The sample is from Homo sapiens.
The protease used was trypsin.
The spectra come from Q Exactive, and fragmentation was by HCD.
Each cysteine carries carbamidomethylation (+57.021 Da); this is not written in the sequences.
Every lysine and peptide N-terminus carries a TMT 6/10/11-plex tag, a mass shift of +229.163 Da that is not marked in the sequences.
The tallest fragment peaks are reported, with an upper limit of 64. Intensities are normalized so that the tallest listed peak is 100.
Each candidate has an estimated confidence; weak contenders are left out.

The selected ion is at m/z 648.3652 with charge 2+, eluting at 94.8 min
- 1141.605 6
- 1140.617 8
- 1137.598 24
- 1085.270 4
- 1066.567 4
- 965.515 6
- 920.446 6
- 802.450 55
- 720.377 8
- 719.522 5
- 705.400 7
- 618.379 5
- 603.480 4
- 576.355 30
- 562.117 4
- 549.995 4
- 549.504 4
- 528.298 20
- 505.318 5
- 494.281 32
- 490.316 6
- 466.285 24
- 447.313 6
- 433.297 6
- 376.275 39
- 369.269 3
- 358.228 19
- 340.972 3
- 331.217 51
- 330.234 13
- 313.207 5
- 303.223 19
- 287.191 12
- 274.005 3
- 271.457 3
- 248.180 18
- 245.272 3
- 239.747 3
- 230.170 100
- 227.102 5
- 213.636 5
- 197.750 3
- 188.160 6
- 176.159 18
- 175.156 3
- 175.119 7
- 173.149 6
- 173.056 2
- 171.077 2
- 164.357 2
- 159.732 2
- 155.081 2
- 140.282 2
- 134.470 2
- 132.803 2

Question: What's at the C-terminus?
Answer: K = lysine.

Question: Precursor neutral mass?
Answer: 1294.716 Da, calculated as (m/z − 1.00728) × 2.

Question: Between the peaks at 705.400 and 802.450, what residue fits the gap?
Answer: The gap amounts to 97.050; the matching residue is proline (P) at residue mass 97.053.

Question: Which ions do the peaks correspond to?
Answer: 376.275 y1+, 505.318 y2+, 576.355 y3+, 705.400 y4+, 802.450 y5+, 965.515 y6+, 331.217 b1+, 494.281 b2+, 720.377 b4+, 303.223 a1+, 466.285 a2+, 227.102 PE internal, 230.170 tag ion

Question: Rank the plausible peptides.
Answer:
- TYPEAEK, confident